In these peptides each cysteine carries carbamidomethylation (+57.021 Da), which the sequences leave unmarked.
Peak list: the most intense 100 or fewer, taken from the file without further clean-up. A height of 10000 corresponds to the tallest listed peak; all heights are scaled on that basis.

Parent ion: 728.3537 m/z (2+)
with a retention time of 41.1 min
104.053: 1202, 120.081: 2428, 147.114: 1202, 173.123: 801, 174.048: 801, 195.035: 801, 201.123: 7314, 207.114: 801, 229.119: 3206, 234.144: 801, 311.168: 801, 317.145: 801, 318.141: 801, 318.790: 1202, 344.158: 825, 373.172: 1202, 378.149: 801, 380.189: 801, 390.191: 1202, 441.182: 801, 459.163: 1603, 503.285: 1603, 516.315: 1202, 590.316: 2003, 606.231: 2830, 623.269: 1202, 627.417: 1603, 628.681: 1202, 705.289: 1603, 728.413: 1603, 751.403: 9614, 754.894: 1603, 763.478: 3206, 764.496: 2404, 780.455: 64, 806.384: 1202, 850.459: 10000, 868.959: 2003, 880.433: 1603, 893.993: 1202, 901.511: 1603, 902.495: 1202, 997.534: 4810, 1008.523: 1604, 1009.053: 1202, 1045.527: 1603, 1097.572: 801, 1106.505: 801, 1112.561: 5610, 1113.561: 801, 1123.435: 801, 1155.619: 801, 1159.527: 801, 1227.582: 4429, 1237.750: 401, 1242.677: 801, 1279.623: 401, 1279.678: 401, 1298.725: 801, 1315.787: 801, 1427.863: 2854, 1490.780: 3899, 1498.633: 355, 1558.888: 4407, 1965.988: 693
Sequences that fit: {"DLDDFVTFINEK": "confident, 99%"}
Molecular formula: C66H98N14O23; Error: -0.1 ppm; Share of listed intensity explained: 48%; Cleavages seen: 8 of 11; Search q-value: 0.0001; Measured neutral mass: 1454.693 Da
Peak identities:
- 120.081: imm F
- 147.114: y1+
- 201.123: a2+
- 229.119: b2+
- 373.172: y3-NH3+
- 390.191: y3+
- 459.163: b4+
- 503.285: y4+
- 606.231: b5+
- 751.403: y6+
- 850.459: y7+
- 997.534: y8+
- 1112.561: y9+
- 1113.561: y9+ isotope
- 1227.582: y10+

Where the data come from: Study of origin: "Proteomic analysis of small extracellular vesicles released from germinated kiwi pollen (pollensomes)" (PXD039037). Derived from Actinidia chinensis. Conditions of this sample: material: extracellular vesicles from pollen; treatment: germinated pollen; medium: germination medium (10% sucrose, boric acid, calcium nitrate). Digestion of the proteins employed trypsin. Mass spectrometer used: TripleTOF 6600.